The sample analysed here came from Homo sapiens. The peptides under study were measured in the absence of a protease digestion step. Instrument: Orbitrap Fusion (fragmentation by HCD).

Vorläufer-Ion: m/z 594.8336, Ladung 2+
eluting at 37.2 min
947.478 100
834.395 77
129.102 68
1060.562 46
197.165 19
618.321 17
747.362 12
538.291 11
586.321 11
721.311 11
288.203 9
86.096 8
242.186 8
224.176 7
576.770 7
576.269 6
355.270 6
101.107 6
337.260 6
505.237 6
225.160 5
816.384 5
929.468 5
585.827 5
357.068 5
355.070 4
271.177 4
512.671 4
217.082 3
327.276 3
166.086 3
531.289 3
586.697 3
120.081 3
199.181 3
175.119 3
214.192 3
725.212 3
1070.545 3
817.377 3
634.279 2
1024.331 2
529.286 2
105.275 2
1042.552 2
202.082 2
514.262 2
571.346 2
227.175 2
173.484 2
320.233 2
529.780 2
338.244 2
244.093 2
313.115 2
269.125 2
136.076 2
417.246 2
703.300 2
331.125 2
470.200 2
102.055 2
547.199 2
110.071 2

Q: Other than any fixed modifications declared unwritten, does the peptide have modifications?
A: No modification to report.

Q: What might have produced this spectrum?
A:
* KLLSESNERL [0.99]

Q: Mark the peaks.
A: imm. L/I = 86.096 | a1 = 101.107 | imm. E = 102.055 | int. LL-CO = 199.181 | int. SN = 202.082 | a2 = 214.192 | int. SE = 217.082 | b2-H2O = 224.176 | b2-NH3 = 225.160 | int. LL = 227.175 | b2 = 242.186 | int. NE = 244.093 | y2-NH3 = 271.177 | y2 = 288.203 | int. ESN-H2O = 313.115 | a3 = 327.276 | int. ESN = 331.125 | b3-H2O = 337.260 | b3-NH3 = 338.244 | b3 = 355.270 | y3 = 417.246 | y4-NH3 = 514.262 | b9(2+) = 529.286 | y4 = 531.289 | b5 = 571.346 | precursor-H2O(2+) = 585.827 | precursor-NH3(2+) = 586.321 | y5 = 618.321 | y6 = 747.362 | y7-H2O = 816.384 | y7 = 834.395 | y8-H2O = 929.468 | y8 = 947.478 | y9-H2O = 1042.552 | y9 = 1060.562

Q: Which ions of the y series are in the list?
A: y2, y3, y4, y5, y6, y7, y8 and y9.

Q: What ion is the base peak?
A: The annotation at m/z 947.478 is y8, which stands for the last 8 residues (LSESNERL), charge 1+.

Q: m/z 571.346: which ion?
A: The ion b5 gives the peak at m/z 571.346; it corresponds to the first 5 residues (KLLSE), charge 1+.

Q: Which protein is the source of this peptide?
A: Liprin-alpha-3 (PPFIA3, O75145), residues 436 to 445 (not unique: other genes encoding it, 1).